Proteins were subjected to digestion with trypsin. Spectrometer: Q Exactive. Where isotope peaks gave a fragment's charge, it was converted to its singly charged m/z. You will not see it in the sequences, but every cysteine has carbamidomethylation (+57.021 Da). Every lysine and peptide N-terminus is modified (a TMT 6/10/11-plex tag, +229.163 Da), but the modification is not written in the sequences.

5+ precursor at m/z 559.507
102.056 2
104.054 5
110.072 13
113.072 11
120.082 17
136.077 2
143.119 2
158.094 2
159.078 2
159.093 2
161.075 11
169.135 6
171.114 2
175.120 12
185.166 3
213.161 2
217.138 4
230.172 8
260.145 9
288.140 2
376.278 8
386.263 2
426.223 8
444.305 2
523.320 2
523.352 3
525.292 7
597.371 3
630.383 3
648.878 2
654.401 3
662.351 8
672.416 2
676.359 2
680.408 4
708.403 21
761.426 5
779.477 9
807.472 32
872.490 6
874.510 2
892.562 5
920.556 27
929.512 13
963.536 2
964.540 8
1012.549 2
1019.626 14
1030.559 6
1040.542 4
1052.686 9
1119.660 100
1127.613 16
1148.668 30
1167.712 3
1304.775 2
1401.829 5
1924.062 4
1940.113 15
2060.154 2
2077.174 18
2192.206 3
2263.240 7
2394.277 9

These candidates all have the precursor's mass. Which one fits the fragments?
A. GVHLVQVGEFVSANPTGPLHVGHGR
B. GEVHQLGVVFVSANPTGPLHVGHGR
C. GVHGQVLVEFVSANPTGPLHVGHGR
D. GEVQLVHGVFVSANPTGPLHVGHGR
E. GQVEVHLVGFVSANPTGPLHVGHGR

It's C: GVHGQVLVEFVSANPTGPLHVGHGR. b and y ions that find a matching peak: 12 for A, 9 for B, 15 for C, 9 for D and 9 for E.

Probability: 0.99
Annotated peaks:
| m/z | ion |
|---|---|
| 102.056 | imm(E) |
| 110.072 | imm(H) |
| 120.082 | imm(F) |
| 158.094 | y1-NH3 |
| 159.078 | int SA |
| 175.120 | y1 |
| 185.166 | int VL-CO |
| 213.161 | int VL |
| 230.172 | intact tag |
| 386.263 | b2 |
| 426.223 | y4 |
| 523.320 | b3 |
| 525.292 | y5 |
| 662.351 | y6 |
| 680.408 | a5 |
| 708.403 | b5 |
| 779.477 | a6 |
| 807.472 | b6 |
| 872.490 | y8 |
| 892.562 | a7 |
| 920.556 | b7 |
| 929.512 | y9 |
| 1012.549 | y10-H2O |
| 1019.626 | b8 |
| 1030.559 | y10 |
| 1127.613 | y11 |
| 1148.668 | b9 |